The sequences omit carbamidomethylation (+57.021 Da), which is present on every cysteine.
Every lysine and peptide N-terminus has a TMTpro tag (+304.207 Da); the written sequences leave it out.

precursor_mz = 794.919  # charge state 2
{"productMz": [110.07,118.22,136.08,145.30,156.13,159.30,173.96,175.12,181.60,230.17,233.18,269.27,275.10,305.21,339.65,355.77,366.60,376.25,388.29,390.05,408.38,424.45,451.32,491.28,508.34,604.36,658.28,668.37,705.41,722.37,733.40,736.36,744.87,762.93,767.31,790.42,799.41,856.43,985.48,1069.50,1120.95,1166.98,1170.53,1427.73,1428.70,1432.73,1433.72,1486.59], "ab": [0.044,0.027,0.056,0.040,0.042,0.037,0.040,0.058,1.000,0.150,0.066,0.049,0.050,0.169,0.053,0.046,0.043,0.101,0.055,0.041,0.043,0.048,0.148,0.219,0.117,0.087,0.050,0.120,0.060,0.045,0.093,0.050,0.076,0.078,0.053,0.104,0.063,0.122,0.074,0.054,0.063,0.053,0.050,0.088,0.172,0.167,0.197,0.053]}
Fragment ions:
  451.32 y1 +K
  508.34 y2 +G
  668.37 y3 +C
  799.41 y4 +M
  856.43 y5 +G
  985.48 y6 +E
  376.25 b1 +A
  491.28 b2 +D
  604.36 b3 +L
  733.40 b4 +E
  790.42 b5 +G
  705.41 a4
  305.21 whole tag
Shortlist: {"ADLEGMCGK": "99%"}
PTMs: only the fixed ones | Elemental formula: C54[13C]14H115N13[15N]4O21S2 | Share of listed intensity explained: 31% | Protein match: Xanthine dehydrogenase/oxidase (Xdh, Q00519) | Residues: 532-540 | Species: Mus musculus | Observed mass: 1587.823 Da | Stretches of unproven order: none

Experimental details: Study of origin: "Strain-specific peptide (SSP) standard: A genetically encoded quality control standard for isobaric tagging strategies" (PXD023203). Origin (species): Mus musculus. Sample details: material: liver; mixed channels: liver from 8 mouse strains (129S1/SvImJ, A/J, C57BL/6J, CAST/EiJ, NOD/ShiLtJ, NZO/HlLtJ, PWK/PhJ, WSB/EiJ). Digest: trypsin. Acquisition: HCD on Orbitrap Eclipse.